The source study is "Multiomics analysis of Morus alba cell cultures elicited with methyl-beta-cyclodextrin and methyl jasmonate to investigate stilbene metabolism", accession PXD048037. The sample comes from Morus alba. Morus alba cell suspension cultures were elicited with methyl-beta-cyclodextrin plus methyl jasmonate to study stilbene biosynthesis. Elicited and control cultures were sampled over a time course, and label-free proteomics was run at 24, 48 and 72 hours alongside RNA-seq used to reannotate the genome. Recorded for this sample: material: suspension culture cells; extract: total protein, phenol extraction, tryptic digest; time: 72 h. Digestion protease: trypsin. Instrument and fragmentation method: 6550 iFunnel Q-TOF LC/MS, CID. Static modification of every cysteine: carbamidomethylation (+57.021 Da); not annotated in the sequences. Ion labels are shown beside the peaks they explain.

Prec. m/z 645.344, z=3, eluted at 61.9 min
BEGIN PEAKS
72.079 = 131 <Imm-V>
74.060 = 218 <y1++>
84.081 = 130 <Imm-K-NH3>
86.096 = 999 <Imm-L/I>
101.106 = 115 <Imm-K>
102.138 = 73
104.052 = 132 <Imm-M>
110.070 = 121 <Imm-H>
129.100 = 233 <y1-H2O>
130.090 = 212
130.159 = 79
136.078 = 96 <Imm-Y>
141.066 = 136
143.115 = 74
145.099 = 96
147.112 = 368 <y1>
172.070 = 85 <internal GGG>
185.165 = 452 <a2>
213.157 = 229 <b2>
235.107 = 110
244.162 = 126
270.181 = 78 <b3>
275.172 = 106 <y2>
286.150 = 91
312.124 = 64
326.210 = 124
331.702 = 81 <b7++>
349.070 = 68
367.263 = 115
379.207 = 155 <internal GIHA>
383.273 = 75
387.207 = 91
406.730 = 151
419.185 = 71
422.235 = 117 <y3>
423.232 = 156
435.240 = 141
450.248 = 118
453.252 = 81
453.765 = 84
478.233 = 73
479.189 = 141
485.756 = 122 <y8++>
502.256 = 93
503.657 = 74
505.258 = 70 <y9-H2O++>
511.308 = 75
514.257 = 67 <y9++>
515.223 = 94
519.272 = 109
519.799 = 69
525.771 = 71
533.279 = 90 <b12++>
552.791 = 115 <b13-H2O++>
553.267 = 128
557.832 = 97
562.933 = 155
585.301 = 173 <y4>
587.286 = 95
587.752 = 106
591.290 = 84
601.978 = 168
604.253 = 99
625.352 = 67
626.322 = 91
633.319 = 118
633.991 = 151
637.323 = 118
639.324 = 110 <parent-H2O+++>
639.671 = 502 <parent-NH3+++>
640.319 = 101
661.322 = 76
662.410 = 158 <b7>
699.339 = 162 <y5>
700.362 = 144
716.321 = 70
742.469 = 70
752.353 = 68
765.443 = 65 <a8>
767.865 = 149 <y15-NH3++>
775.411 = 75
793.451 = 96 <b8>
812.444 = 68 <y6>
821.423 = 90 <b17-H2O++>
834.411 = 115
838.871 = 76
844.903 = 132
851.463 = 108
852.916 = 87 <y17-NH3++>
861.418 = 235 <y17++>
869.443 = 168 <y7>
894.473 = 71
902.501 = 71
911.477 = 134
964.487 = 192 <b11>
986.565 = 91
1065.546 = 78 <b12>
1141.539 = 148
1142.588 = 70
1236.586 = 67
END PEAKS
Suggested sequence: IVGIHAAMGGGTGLNYFQK
Assignment confidence: good
Mods: none
Calculated monoisotopic mass: 1932.9880 Da
Cleavages seen: 13 of 18
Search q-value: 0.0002
Neutral mass: 1933.010 Da
Residues whose order the peaks leave open: I1-V2, I4-A7